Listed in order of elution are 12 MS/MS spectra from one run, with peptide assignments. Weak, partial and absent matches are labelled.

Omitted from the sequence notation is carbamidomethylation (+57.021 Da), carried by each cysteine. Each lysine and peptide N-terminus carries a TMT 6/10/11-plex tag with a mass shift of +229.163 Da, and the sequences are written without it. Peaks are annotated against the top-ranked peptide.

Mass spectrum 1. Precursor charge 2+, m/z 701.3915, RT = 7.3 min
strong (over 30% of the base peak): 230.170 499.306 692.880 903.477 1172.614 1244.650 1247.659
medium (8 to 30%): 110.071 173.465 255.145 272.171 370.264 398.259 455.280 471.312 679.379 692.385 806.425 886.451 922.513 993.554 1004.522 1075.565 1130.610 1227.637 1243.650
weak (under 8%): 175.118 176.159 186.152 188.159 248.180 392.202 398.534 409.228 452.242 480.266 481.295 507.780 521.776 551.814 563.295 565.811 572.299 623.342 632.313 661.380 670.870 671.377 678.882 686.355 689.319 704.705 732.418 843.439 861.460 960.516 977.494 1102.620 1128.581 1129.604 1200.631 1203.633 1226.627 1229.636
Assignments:
175.12: y1+ +R
272.17: y2+ +P
409.23: y3+ +H
480.27: y4+ +A
806.43: y7+ +PTQ
903.48: y8+ +P
452.24: y8++
1004.52: y9+ +T
1075.57: y10+ +A
398.26: b2+ +PA
499.31: b3+ +T
922.51: b7+
993.55: b8+ +A
1130.61: b9+ +H
565.81: b9++
255.15: y2-NH3+
392.20: y3-NH3+
886.45: y8-NH3+
481.30: b3-H2O+
370.26: a2+
471.31: a3+
1102.62: a9+
692.39: precursor-H2O++
692.88: precursor-NH3++
632.31: internal-PPTQAH
110.07: immonium H
230.17: intact tag
Match: PATPPTQAHPR
Estimated confidence: very high, 99%
Alternative assignments: none found
Mass error: -3.1 ppm
Intensity explained: 58%
Backbone bonds with an ion: 8 of 10
Protein match: Uncharacterized protein (CTHT_0025970, G0S697)
Residues: 333-343
Protein's organism: Chaetomium thermophilum
Stretches of unproven order: P5-Q7

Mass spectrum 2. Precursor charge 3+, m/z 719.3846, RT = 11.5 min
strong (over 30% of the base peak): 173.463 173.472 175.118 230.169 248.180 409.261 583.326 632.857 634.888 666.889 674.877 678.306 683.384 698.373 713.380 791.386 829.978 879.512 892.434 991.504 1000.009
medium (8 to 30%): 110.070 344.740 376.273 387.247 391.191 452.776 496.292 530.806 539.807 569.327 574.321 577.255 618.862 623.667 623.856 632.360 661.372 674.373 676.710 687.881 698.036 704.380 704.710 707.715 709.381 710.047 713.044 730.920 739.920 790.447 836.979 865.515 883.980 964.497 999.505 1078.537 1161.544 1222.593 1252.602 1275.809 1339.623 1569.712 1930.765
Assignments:
175.12: y1+ +R
391.19: y3+ +TD
577.26: y5+ +GE
678.31: y6+ +T
791.39: y7+ +I
892.43: y8+ +T
991.50: y9+ +V
1078.54: y10+ +S
1252.60: y12+ +SS
1339.62: y13+ +S
1569.71: y15+ +TE
344.74: b2++ +KT
409.26: b3++ +E
452.78: b4++ +S
496.29: b5++ +S
539.81: b6++ +S
583.33: b7++ +S
632.86: b8++ +V
683.38: b9++ +T
739.92: b10++ +I
790.45: b11++ +T
530.81: b6-H2O++
574.32: b7-H2O++
623.86: b8-H2O++
674.37: b9-H2O++
730.92: b10-H2O++
713.38: precursor-H2O+++
230.17: intact tag
Match: KTESSSSVTITGETDR
Estimated confidence: very high, 99%
Alternative assignments: none found
Mass error: -2.5 ppm
Intensity explained: 46%
Backbone bonds with an ion: 13 of 15
Protein match: Glucose-6-phosphate 1-epimerase (CTHT_0058850, G0SCY8)
Residues: 221-236
Protein's organism: Chaetomium thermophilum
Stretches of unproven order: G12-E13, T14-D15

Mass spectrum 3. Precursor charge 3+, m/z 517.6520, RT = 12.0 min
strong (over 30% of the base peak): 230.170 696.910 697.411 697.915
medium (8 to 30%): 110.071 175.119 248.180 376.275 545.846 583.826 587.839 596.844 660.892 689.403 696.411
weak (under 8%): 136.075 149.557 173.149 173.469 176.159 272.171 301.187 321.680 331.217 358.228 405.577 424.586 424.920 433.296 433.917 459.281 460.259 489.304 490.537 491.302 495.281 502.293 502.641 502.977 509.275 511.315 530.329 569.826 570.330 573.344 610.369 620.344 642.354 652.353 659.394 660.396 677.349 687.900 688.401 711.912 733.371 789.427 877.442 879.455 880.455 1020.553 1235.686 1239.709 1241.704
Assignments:
376.28: y1+ +K
491.30: y2+ +D
620.34: y3+ +E
489.30: y4++ +K
545.85: y5++ +L
610.37: y6++ +E
331.22: b1+ +T
460.26: b2+ +E
573.34: b3+ +L
530.33: b5++ +KE
587.84: b6++ +D
511.32: precursor-H2O+++
230.17: intact tag
Match: TELKEDK with an M+1 precursor
Estimated confidence: high, 90%
Alternative assignments: none found
Intensity explained: 18%
Backbone bonds with an ion: 6 of 6
Protein match: Putative calcium-dependent phospholipid binding protein (CTHT_0008260, G0S004)
Residues: 545-551
Protein's organism: Chaetomium thermophilum
Stretches of unproven order: none

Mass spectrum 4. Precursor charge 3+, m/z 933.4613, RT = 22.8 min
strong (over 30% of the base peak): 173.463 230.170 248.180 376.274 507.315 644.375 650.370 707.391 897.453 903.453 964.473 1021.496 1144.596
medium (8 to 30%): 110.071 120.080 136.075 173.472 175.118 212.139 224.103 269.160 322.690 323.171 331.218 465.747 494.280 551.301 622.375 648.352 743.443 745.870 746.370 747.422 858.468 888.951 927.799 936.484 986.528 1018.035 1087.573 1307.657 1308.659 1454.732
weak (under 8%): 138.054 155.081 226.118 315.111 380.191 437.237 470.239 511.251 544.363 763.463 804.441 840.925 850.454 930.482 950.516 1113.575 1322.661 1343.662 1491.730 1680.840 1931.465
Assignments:
376.27: y1+ +K
507.32: y2+ +M
644.38: y3+ +H
322.69: y3++
743.44: y4+ +V
858.47: y5+ +D
986.53: y6+ +Q
1087.57: y7+ +T
1144.60: y8+ +G
1307.66: y9+ +Y
1454.73: y10+ +F
888.95: y13++ +PPQ
331.22: b1+ +T
494.28: b2+ +Y
551.30: b3+ +G
650.37: b4+ +V
707.39: b5+ +G
804.44: b6+ +P
964.47: b7+ +C
1021.50: b8+ +G
1343.66: b11+ +PPQ
622.38: a4+
936.48: a7+
155.08: internal-GP
226.12: internal-PQ
315.11: internal-GPC
323.17: internal-PPQ
380.19: internal-GPPQ
470.24: internal-PPQF
110.07: immonium H
120.08: immonium F
136.08: immonium Y
230.17: intact tag
1308.66: y9+ isotope
Match: TYGVGPCGPPQFYGTQDVHMK with an M+1 precursor
Estimated confidence: very high, 98%
Alternative assignments: none found
Intensity explained: 66%
Backbone bonds with an ion: 18 of 20
Protein match: serine C-palmitoyltransferase (CTHT_0017610, G0S2L1)
Residues: 152-172
Protein's organism: Chaetomium thermophilum
Stretches of unproven order: P9-Q11

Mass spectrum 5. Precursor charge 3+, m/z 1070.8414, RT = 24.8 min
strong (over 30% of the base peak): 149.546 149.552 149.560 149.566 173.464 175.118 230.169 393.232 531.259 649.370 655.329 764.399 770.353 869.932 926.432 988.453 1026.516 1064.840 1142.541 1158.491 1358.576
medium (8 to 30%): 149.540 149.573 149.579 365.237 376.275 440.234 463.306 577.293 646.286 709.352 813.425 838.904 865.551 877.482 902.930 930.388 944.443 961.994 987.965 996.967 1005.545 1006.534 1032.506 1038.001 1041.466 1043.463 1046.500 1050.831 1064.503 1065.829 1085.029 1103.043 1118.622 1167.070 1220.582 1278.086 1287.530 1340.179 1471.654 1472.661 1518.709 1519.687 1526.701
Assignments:
175.12: y1+ +R
440.23: y3+ +HQ
577.29: y4+ +H
926.43: y6+ +WY
1041.47: y7+ +D
869.93: y11++
961.99: y13++ +AL
1026.52: y14++ +E
1220.58: y17++ +CLD
1278.09: y18++ +D
393.23: b1+ +Y
655.33: b3+ +FD
770.35: b4+ +D
930.39: b5+ +C
1043.46: b6+ +L
1158.49: b7+ +D
1287.53: b8+ +E
1358.58: b9+ +A
1471.65: b10+ +L
1085.03: b14++
1142.54: b15++ +D
365.24: a1+
1064.50: precursor-H2O+++
1064.84: precursor-NH3+++
813.43: internal-PNKED
230.17: intact tag
1472.66: b10+ isotope
Match: YFDDCLDEALPNKEDWYHHQR with an M+1 precursor
Estimated confidence: very high, 99%
Alternative assignments: none found
Intensity explained: 50%
Backbone bonds with an ion: 14 of 20
Protein match: UDP-galactopyranose mutase-like protein (CTHT_0002740, G0RZF1)
Residues: 69-89
Protein's organism: Chaetomium thermophilum
Stretches of unproven order: F2-D3, P11-E14, W16-Y17, H19-Q20

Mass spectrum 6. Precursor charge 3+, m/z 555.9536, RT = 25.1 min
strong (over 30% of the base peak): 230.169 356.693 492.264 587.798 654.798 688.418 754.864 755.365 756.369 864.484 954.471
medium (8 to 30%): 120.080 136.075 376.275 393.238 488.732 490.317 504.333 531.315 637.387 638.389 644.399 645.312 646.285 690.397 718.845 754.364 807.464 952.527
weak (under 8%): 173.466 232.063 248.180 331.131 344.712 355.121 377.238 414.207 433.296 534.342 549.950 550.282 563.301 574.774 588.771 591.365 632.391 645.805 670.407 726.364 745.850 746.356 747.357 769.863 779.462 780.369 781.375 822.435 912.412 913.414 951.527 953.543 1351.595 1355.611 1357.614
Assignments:
376.28: y1+ +K
490.32: y2+ +N
690.40: y4+ +AE
414.21: y5++ +D(+21.98)
587.80: y8++ +AYL
645.31: y9++ +D
377.24: b1+ +F
492.26: b2+ +D
563.30: b3+ +A
726.36: b4+ +Y
549.95: precursor-H2O+++
550.28: precursor-NH3+++
120.08: immonium F
136.08: immonium Y
230.17: intact tag
Match: FDAYLDAENK plus a sodium ion in place of a proton (+21.982 Da), site not determined
Estimated confidence: high, 90%
Alternative assignments: none found
Protein match: Septin-like protein (CTHT_0032480, G0S572)
Residues: 297-306
Protein's organism: Chaetomium thermophilum

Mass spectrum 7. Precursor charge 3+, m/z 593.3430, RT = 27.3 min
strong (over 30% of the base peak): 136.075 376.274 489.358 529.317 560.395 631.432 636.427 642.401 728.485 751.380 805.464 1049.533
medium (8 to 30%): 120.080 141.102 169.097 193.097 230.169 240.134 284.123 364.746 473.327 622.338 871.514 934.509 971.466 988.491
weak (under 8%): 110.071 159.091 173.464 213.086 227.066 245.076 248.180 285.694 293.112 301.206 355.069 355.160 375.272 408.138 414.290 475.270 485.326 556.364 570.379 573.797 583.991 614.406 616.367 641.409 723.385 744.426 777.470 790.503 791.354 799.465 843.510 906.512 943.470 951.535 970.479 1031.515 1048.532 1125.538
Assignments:
376.27: y1+ +K
489.36: y2+ +I
560.40: y3+ +A
631.43: y4+ +A
728.49: y5+ +P
364.75: y5++
843.51: y6+ +D
301.21: b1+ +A
414.29: b2+ +L
529.32: b3+ +D
642.40: b4+ +L
805.46: b5+ +Y
934.51: b6+ +E
1049.53: b7+ +D
614.41: y4-NH3+
1031.52: b7-H2O+
777.47: a5+
906.51: a6+
141.10: internal-PA-CO
169.10: internal-PA
213.09: internal-DP
227.07: internal-ED-H2O
240.13: internal-PAA
245.08: internal-ED
284.12: internal-DPA
293.11: internal-YE
355.16: internal-DPAA
408.14: internal-YED
136.08: immonium Y
230.17: intact tag
Match: ALDLYEDPAAIK with an M+1 precursor
Estimated confidence: very high, 99%
Alternative assignments: none found
Intensity explained: 73%
Backbone bonds with an ion: 11 of 11
Protein match: Clathrin heavy chain (CTHT_0072960, G0SHQ1)
Residues: 630-641
Protein's organism: Chaetomium thermophilum
Stretches of unproven order: none

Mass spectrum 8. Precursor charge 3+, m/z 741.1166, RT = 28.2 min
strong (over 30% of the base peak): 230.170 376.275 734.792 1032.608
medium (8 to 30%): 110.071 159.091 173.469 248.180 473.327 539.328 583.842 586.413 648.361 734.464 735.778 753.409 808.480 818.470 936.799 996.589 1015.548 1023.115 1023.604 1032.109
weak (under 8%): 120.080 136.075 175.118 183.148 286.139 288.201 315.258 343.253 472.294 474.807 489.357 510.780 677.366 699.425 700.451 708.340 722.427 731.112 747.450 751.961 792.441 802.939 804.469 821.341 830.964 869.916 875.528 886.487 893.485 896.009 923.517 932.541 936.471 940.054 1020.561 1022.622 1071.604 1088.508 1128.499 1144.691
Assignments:
376.28: y1+ +K
489.36: y2+ +I
586.41: y3+ +P
700.45: y4+ +N
539.33: y7++ +E(+21.98)LL
875.53: y11++
940.05: y12++ +E
343.25: b1+ +L
472.29: b2+ +E
1144.69: b6+
648.36: b7++ +E(+21.98)
818.47: b10++ +LLN
315.26: a1+
230.17: intact tag
Match: LEISKDELLNPIK with a sodium ion in place of a proton (+21.982 Da) (unlocalised)
Estimated confidence: high, 90%
Alternative assignments: none found
Protein match: Inorganic pyrophosphatase (CTHT_0054290, G0SBP3)
Residues: 156-168
Protein's organism: Chaetomium thermophilum

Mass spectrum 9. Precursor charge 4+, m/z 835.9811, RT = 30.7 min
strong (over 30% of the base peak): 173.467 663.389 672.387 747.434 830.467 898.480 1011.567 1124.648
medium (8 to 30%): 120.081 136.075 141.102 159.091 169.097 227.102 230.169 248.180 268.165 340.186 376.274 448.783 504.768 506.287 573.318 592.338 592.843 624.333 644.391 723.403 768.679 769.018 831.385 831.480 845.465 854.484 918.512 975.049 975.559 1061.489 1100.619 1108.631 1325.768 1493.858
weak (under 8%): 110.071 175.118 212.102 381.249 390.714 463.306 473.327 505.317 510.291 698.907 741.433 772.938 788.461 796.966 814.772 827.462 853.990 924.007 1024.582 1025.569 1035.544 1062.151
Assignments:
175.12: y1+ +R
1325.77: y10+
663.39: y10++
698.91: y11++ +A
1493.86: y12+ +P
747.43: y12++
796.97: y13++ +V
853.99: y14++ +N
918.51: y15++ +E
975.05: y16++ +I
1024.58: y17++ +V
1108.63: y19++ +PA
573.32: b4+
672.39: b5+ +V
898.48: b7+ +PE
1011.57: b8+ +I
1124.65: b9+ +L
788.46: y13-NH3++
644.39: a5+
831.48: precursor-NH3++++
141.10: internal-PA-CO
169.10: internal-PA
227.10: internal-PE
268.17: internal-PAV
340.19: internal-PEI
381.25: internal-LPAV
510.29: internal-PAVIE
624.33: internal-PAVIEN
230.17: intact tag
854.48: y14++ isotope
975.56: y16++ isotope
Match: TGQGVPEILPAVIENVPAPTGDVNKPLR with an M+1 precursor
Estimated confidence: very high, 99%
Alternative assignments: none found
Intensity explained: 57%
Backbone bonds with an ion: 14 of 27
Protein match: GTPase-like protein (CTHT_0046920, G0S9R9)
Residues: 280-307
Protein's organism: Chaetomium thermophilum
Stretches of unproven order: T1-G4, P6-E7, P10-A11, P19-L27

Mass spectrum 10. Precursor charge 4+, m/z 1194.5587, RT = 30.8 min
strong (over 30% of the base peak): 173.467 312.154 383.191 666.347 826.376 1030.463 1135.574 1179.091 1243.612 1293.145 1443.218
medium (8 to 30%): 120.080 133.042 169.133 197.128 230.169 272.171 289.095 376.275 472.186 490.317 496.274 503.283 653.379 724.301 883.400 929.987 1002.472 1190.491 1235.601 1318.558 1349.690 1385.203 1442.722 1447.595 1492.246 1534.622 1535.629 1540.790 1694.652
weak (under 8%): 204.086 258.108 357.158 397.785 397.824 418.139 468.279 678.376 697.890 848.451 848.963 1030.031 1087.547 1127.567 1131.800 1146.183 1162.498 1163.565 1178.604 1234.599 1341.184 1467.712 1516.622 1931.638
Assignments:
376.28: y1+ +K
490.32: y2+ +N
653.38: y3+ +Y
697.89: y9++
848.45: y12++ +ATE
929.99: y13++ +Y
1030.03: y15++ +AE
1135.57: y17++ +PN
1179.09: y18++ +S
1243.61: y19++ +E
1293.15: y20++ +V
1349.69: y21++ +I
1385.20: y22++ +A
1442.72: y23++ +D
1492.25: y24++ +V
1540.79: y25++ +P
503.28: b2+ +CI
666.35: b3+ +Y
826.38: b4+ +C
883.40: b5+ +G
1030.46: b6+ +F
1190.49: b7+ +C
1318.56: b8+ +Q
1447.60: b9+ +E
1534.62: b10+ +S
1694.65: b11+ +C
1234.60: y19-H2O++
1341.18: y21-NH3++
1516.62: b10-H2O+
1002.47: a6+
1162.50: a7+
169.13: internal-PV-CO
197.13: internal-PV
258.11: internal-QE
289.10: internal-CQ
312.15: internal-PVD
357.16: internal-CPV
383.19: internal-PVDA
418.14: internal-CQE
472.19: internal-CPVD
496.27: internal-PVDAI
120.08: immonium F
133.04: immonium C(cam)
230.17: intact tag
1443.22: y23++ isotope
1535.63: b10+ isotope
Match: CIYCGFCQESCPVDAIVESPNAEYATETREELLYNK with an M+1 precursor
Estimated confidence: very high, 99%
Alternative assignments: none found
Intensity explained: 81%
Backbone bonds with an ion: 25 of 35
Protein match: Oxidoreductase-like protein (CTHT_0050220, G0SBG8)
Residues: 823-858
Protein's organism: Chaetomium thermophilum
Stretches of unproven order: C1-I2, P20-N21, A22-E23, A25-E27, T28-L33

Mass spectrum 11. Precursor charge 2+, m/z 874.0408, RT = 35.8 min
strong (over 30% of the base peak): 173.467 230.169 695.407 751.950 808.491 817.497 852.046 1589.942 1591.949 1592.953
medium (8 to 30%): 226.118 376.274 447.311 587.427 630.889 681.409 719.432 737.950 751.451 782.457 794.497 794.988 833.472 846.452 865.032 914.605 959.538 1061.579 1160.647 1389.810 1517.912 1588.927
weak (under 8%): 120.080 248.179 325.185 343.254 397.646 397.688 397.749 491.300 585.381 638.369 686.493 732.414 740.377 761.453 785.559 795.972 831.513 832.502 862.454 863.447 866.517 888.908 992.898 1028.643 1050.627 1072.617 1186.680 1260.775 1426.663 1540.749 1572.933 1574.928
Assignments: none
Match: not identified

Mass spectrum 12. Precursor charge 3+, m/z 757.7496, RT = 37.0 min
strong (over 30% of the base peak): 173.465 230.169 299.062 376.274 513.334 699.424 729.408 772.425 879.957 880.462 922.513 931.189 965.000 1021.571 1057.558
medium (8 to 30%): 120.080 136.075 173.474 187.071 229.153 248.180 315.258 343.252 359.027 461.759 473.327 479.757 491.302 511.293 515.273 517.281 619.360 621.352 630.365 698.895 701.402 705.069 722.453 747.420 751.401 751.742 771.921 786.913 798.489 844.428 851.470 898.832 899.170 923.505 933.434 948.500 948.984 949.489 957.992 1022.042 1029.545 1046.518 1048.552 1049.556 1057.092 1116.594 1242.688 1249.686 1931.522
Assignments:
376.27: y1+ +K
513.33: y2+ +H
729.41: y4+ +TD
786.91: y11++
844.43: y12++ +D
965.00: y14++ +LQ
343.25: b1+ +I
699.42: b4+ +LQD
798.49: b5+ +V
315.26: a1+
751.74: precursor-H2O+++
120.08: immonium F
230.17: intact tag
Match: ILQDVFFVLTDTDHK and a sodium ion in place of a proton (+21.982 Da), position not fixed by the fragments
Estimated confidence: high, 90%
Alternative assignments: none found
Protein match: Exportin-1 C-terminal domain-containing protein (CTHT_0002400, G0RZB7)
Residues: 887-901
Protein's organism: Chaetomium thermophilum

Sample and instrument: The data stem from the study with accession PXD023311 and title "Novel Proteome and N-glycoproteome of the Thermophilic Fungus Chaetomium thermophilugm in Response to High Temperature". The sample was obtained from Thermochaetoides thermophila. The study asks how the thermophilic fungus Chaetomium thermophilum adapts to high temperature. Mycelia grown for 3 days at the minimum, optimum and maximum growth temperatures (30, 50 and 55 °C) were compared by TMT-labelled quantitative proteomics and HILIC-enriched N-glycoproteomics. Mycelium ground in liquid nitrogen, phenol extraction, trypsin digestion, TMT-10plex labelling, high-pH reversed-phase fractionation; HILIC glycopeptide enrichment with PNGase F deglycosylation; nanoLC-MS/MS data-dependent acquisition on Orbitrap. Recorded for this sample: strain: CGMCC 3.17990; material: mycelium; medium: CCM medium; time: 3 days growth; temperature: 30, 50 and 55 °C mixed in one TMT set; fraction: 11. The peptides come from proteins digested with trypsin. Recorded with HCD fragmentation (instrument: Q Exactive Plus).